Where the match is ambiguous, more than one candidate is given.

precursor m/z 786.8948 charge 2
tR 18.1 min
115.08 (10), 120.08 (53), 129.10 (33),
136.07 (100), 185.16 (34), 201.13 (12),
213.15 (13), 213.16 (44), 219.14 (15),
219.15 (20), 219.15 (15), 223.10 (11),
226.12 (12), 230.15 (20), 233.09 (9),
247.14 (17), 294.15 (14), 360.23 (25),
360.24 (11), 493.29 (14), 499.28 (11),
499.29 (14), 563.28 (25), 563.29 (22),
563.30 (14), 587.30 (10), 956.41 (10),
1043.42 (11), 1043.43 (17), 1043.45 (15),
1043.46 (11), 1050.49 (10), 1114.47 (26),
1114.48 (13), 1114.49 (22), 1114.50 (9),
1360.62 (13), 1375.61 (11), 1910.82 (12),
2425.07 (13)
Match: LVFVASYDDPATKM(ox) (99%)
Mods: oxidation on M14
Molecular formula: C71H109N15O23S
Explained intensity: 56%
Cleavages seen: 7 of 13
Taxon: Homo sapiens
Precursor neutral mass: 1571.775 Da
Fragment annotation:
- Imm-F, 120.08
- Imm-Y, 136.07
- a2, 185.16
- b2, 213.16
- int(VF-CO), 219.15
- y2-CH4SO, 230.15
- int(VF), 247.14
- y2, 294.15
- b3, 360.23
- y5-CH4SO, 499.28
- y5, 563.28
- y8, 956.41
- y9, 1043.43
- y10, 1114.47
- y12, 1360.62

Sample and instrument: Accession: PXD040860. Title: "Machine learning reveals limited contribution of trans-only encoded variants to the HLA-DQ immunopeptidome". This sample is of Homo sapiens origin. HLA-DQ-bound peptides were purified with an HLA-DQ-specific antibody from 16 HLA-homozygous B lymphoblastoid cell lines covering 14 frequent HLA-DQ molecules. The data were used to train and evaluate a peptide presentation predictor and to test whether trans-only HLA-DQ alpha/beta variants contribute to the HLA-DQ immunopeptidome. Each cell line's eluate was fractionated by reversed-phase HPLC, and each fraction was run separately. Recorded for this sample: run type: fraction series; strain: IHW09061; material: HLA-homozygous B lymphoblastoid cells; medium: RPMI with 15% fetal bovine serum and sodium pyruvate; extract: HLA-DQ-bound peptides (SPVL3 antibody affinity eluate); fraction: RP-HPLC fraction 22. No protease digestion was performed before the peptides were measured. Source instrument: TripleTOF 5600.